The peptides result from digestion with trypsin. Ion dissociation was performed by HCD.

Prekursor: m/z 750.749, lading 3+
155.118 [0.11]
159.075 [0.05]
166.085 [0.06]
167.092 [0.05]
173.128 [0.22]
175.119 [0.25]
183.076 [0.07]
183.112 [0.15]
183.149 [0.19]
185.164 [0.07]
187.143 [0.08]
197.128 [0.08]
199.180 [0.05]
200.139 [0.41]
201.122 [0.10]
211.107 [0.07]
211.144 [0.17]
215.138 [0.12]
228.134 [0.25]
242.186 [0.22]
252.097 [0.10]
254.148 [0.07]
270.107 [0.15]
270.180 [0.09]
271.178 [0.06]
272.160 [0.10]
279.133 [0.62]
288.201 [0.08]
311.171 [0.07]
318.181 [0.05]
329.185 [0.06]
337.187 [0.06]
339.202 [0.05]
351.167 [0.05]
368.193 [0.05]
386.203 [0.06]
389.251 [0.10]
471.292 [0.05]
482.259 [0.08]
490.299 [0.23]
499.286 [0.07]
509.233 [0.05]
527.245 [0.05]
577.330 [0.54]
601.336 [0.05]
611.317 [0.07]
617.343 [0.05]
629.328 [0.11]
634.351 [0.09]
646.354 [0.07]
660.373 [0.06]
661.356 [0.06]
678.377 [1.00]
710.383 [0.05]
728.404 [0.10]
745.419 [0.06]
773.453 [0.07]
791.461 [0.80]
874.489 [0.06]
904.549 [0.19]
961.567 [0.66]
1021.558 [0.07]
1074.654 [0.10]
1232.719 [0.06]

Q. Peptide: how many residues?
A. Residues: 22.

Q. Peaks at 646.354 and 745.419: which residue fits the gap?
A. Observed difference: 99.065. Matching residue: valine (V). Residue mass: 99.068.

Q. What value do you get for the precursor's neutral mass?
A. It is 2249.225 Da, since (m/z − 1.00728) × 3 gives that value.

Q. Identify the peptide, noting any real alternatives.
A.
- NLTGLFVGSEGTLGIITSTTLR [confident, 99%]

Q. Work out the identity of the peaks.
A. internal TG at 159.075, y1+ at 175.119, internal LT-CO at 187.143, internal LT-H2O at 197.128, a2+ at 200.139, b2-NH3+ at 211.107, internal LT at 215.138, b2+ at 228.134, internal LTG-H2O at 254.148, y2-NH3+ at 271.178, internal LTG at 272.160, y2+ at 288.201, b3-H2O+ at 311.171, internal GLF at 318.181, b3+ at 329.185, b4-H2O+ at 368.193, b4+ at 386.203, y3+ at 389.251, a5+ at 471.292, b5-NH3+ at 482.259, y4+ at 490.299, b5+ at 499.286, y5+ at 577.330, b6-NH3+ at 629.328, b6+ at 646.354, y6-H2O+ at 660.373, y6-NH3+ at 661.356, y6+ at 678.377, b7-NH3+ at 728.404, b7+ at 745.419, y7-H2O+ at 773.453, y7+ at 791.461, y8+ at 904.549, y9+ at 961.567, y10+ at 1074.654, y12+ at 1232.719

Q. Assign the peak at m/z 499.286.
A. For m/z 499.286, the assignment is b5+: the first 5 residues (NLTGL), charge 1+.

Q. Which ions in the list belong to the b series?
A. b2, b3, b4, b5, b6 and b7.